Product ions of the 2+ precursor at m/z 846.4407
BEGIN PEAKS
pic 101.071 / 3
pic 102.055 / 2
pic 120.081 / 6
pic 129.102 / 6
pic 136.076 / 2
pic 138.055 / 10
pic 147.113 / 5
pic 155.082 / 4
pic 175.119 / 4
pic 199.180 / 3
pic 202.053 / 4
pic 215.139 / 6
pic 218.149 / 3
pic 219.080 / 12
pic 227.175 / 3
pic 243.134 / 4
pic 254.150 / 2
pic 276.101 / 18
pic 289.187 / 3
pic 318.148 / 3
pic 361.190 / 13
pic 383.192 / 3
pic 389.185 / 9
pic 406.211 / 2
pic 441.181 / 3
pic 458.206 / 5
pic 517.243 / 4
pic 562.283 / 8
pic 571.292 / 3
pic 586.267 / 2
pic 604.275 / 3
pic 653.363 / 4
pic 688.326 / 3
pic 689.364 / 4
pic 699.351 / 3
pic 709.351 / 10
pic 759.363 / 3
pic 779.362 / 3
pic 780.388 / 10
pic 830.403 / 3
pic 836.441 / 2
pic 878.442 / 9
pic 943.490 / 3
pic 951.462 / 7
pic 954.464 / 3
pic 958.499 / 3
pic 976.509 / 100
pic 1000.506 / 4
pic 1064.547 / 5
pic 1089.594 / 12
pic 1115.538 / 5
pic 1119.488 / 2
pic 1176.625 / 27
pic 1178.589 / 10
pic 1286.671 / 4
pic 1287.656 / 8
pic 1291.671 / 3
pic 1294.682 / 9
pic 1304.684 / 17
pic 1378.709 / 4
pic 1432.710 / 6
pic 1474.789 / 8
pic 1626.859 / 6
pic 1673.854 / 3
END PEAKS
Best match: ELASLNLDTSSLSDVK, probability 90%
Intensity explained: 14%
Bonds covered: 8 of 15
Measured neutral mass: 1690.867 Da
Peptide ends: one end was not made by the enzyme
Fragment matches:
BEGIN PEAKS
pic 101.071 / 3 = unassigned
pic 102.055 / 2 = a1
pic 120.081 / 6 = unassigned
pic 129.102 / 6 = y1-18
pic 136.076 / 2 = unassigned
pic 138.055 / 10 = unassigned
pic 147.113 / 5 = y1
pic 155.082 / 4 = unassigned
pic 175.119 / 4 = unassigned
pic 199.180 / 3 = unassigned
pic 202.053 / 4 = unassigned
pic 215.139 / 6 = a2
pic 218.149 / 3 = unassigned
pic 219.080 / 12 = unassigned
pic 227.175 / 3 = unassigned
pic 243.134 / 4 = b2
pic 254.150 / 2 = unassigned
pic 276.101 / 18 = unassigned
pic 289.187 / 3 = unassigned
pic 318.148 / 3 = unassigned
pic 361.190 / 13 = unassigned
pic 383.192 / 3 = b4-18
pic 389.185 / 9 = unassigned
pic 406.211 / 2 = unassigned
pic 441.181 / 3 = unassigned
pic 458.206 / 5 = unassigned
pic 517.243 / 4 = unassigned
pic 562.283 / 8 = unassigned
pic 571.292 / 3 = unassigned
pic 586.267 / 2 = unassigned
pic 604.275 / 3 = unassigned
pic 653.363 / 4 = unassigned
pic 688.326 / 3 = unassigned
pic 689.364 / 4 = unassigned
pic 699.351 / 3 = unassigned
pic 709.351 / 10 = unassigned
pic 759.363 / 3 = unassigned
pic 779.362 / 3 = unassigned
pic 780.388 / 10 = unassigned
pic 830.403 / 3 = unassigned
pic 836.441 / 2 = y8
pic 878.442 / 9 = unassigned
pic 943.490 / 3 = unassigned
pic 951.462 / 7 = y9
pic 954.464 / 3 = unassigned
pic 958.499 / 3 = unassigned
pic 976.509 / 100 = unassigned
pic 1000.506 / 4 = unassigned
pic 1064.547 / 5 = y10
pic 1089.594 / 12 = unassigned
pic 1115.538 / 5 = unassigned
pic 1119.488 / 2 = unassigned
pic 1176.625 / 27 = unassigned
pic 1178.589 / 10 = y11
pic 1286.671 / 4 = unassigned
pic 1287.656 / 8 = unassigned
pic 1291.671 / 3 = y12
pic 1294.682 / 9 = unassigned
pic 1304.684 / 17 = unassigned
pic 1378.709 / 4 = y13
pic 1432.710 / 6 = y14-17
pic 1474.789 / 8 = unassigned
pic 1626.859 / 6 = unassigned
pic 1673.854 / 3 = unassigned
END PEAKS

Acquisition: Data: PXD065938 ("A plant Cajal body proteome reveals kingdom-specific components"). Organism of origin: Nicotiana benthamiana. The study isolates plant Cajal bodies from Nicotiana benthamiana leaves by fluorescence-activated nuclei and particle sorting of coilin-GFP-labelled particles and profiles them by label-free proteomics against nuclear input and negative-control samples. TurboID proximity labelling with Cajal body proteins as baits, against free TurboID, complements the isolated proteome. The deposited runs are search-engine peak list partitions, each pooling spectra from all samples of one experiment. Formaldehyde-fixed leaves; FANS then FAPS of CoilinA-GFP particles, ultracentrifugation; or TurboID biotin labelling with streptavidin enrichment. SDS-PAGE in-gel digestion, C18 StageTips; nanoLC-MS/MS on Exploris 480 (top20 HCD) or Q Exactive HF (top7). Conditions of this sample: material: leaf nuclear fractions and isolated Cajal bodies; extract: fluorescence-activated sorted nuclei and particles, crosslink reversed; method: label-free, Orbitrap Exploris 480, top20 HCD; pooled peak list. The enzyme used for digestion was trypsin. The peak lists were processed by MaxQuant, which moves fragments of known charge to their 1+ m/z.